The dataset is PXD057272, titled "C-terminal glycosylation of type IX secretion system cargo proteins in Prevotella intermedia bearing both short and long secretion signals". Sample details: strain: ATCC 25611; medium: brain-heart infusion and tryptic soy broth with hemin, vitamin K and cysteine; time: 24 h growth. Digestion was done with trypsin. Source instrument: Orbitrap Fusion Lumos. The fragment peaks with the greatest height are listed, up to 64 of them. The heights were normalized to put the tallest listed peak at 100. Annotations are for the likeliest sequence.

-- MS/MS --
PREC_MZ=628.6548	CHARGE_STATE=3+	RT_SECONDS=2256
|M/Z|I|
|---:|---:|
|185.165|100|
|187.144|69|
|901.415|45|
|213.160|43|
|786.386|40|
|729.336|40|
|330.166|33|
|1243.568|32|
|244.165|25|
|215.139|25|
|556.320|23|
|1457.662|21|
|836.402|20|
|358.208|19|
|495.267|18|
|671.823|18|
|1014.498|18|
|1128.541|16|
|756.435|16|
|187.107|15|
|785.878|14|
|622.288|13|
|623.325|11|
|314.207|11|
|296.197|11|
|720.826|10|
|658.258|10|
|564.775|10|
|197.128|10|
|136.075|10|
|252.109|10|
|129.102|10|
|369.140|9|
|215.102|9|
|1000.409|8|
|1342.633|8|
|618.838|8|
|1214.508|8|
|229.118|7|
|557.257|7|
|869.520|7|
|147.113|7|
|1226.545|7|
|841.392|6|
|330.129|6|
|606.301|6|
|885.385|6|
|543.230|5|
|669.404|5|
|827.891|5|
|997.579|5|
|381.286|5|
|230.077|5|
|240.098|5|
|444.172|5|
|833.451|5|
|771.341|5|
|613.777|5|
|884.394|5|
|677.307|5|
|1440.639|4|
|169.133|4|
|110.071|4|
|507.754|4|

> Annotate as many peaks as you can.
110.071 is Imm-H, 129.102 is y1-H2O, 136.075 is Imm-Y, 147.113 is y1, 185.165 is a2, 187.107 is int DV-CO, 187.144 is int LT-CO, 197.128 is int LT-H2O, 213.160 is b2, 215.102 is int DV, 215.139 is int LT, 229.118 is int ID, 230.077 is int DN, 244.165 is y2, 252.109 is int HN, 296.197 is b3-H2O, 314.207 is b3, 330.129 is int DVD, 330.166 is int TID, 358.208 is y3, 444.172 is int DVDN, 495.267 is y4, 507.754 is y8 2+, 543.230 is int YQHN, 564.775 is y9 2+, 606.301 is y5-NH3, 613.777 is y10-NH3 2+, 622.288 is y10 2+, 623.325 is y5, 671.823 is y11 2+, 720.826 is y12-NH3 2+, 729.336 is y12 2+, 785.878 is y13 2+, 786.386 is y6, 827.891 is y14-NH3 2+, 836.402 is y14 2+, 884.394 is y7-NH3, 901.415 is y7, 1014.498 is y8, 1128.541 is y9, 1226.545 is y10-NH3, 1243.568 is y10, 1342.633 is y11, 1440.639 is y12-NH3, 1457.662 is y12

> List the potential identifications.
* VLTIDVDNLDYQHNPK (99%)
Further peaks fit a co-eluting peptide: QEQLSIPVNAR, charge 2, m/z 627.84; its peaks: 556.320 is y5, 669.404 is y6, 756.435 is y7, 869.520 is y8, 997.579 is y9